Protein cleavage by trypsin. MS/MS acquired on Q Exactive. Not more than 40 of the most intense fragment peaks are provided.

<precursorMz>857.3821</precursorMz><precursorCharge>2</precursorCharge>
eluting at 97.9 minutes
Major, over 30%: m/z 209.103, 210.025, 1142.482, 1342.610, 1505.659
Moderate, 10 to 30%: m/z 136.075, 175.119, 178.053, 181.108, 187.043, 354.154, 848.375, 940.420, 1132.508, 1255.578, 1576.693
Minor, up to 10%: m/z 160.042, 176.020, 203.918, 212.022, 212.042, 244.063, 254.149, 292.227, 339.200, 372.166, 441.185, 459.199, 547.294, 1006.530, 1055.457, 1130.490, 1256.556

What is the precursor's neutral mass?
Take the m/z, subtract 1.00728, multiply what remains by 2, and you get 1712.750 Da.

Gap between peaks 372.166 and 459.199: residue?
Observed difference: 87.033. Matching residue: serine (S). Residue mass: 87.032.

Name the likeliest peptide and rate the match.
HAYSISDEESFAMAR (secure, 99%)

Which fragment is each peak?
b2 (209.103), y13 (1505.659), y10 (1142.482), y12 (1342.610), a2 (181.108), b3-18 (354.154), y14 (1576.693), precursor-18(2+) (848.375), y8 (940.420), y1 (175.119), Imm-Y (136.075), y11 (1255.578), b3 (372.166), b4 (459.199), y9 (1055.457), b4-18 (441.185)

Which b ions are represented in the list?
b2, b3 and b4.

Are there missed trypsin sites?
None were missed.

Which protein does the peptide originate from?
Cysteine synthase B (PA0399, Q9I6A1), residues 249 to 263.